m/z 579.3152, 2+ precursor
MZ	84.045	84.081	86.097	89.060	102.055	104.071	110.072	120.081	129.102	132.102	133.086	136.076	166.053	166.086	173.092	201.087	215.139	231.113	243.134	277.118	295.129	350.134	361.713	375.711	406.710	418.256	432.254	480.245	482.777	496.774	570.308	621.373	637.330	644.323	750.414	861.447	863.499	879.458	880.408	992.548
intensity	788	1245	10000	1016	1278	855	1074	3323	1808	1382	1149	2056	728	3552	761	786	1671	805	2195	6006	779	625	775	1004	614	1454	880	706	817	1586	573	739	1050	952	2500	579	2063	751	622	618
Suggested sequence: LEKHELIEF - very high, 99%
Mods: none
Theoretical neutral mass: 1156.6128 Da
Precursor error: +2.6 ppm
Protein: Clathrin heavy chain 1 (CLTC, Q00610)
Annotated peaks: 166.086 is y1 | 295.129 is y2 | 243.134 is b2 | 637.330 is b5 | 750.414 is b6 | 375.711 is b6^2 | 863.499 is b7 | 432.254 is b7^2 | 992.548 is b8 | 496.774 is b8^2 | 277.118 is y2-H2O | 215.139 is a2 | 570.308 is p-H2O^2 | 84.045 is E-H2O immonium | 84.081 is K-NH3 immonium | 86.097 is L/I immonium | 102.055 is E immonium | 110.072 is H immonium | 120.081 is F immonium

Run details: The sample was taken from Homo sapiens. Recorded for this sample: strain: HMy2.C1R transfected with HLA-B*40:02; material: B lymphoblastoid cells; extract: HLA class I-bound peptides (W6/32 immunoaffinity, acid elution). Digestion: none; peptides measured without protease treatment. Data were collected with HCD fragmentation on Q Exactive.